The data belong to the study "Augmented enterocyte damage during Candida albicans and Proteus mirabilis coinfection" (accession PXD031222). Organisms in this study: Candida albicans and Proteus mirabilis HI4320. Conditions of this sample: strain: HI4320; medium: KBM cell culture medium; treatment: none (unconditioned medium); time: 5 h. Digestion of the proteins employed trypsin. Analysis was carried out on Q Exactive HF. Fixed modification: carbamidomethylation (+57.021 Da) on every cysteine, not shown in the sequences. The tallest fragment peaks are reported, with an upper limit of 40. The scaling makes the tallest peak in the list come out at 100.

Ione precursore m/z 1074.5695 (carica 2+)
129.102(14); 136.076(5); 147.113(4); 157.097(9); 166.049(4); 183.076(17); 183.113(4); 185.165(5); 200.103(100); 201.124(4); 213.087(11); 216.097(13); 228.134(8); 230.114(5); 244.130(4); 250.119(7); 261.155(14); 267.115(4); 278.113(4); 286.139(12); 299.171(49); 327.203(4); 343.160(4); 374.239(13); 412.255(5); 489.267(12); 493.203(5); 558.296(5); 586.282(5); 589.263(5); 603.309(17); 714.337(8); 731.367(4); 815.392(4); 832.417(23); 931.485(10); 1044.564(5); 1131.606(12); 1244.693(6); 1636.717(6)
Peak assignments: 147.113 y1, 261.155 y2, 374.239 y3, 489.267 y4, 603.309 y5, 731.367 y6, 832.417 y7, 931.485 y8, 1044.564 y9, 1131.606 y10, 1244.693 y11, 200.103 b2, 299.171 b3, 412.255 b4, 129.102 y1-18, 244.130 y2-17, 586.282 y5-17, 714.337 y6-17, 815.392 y7-17, 183.076 b2-17, 183.113 int(LS-18), 201.124 int(LS), 216.097 int(NT), 228.134 int(QV), 230.114 int(TQ), 250.119 int(NY-28), 278.113 int(NY), 327.203 int(VIN), 343.160 int(NN(deam)L), 493.203 int(NTNY), 136.076 imm Y
Candidate: AQVINTNYLSLVTQNN(deam)LNK
Estimated confidence: confident
Formula: C93H154N26O32; Error: +1.0 ppm; Share of listed intensity explained: 87%; Cleavages seen: 14 of 18; Residues the ladder does not order: A1-Q2, N5-Y8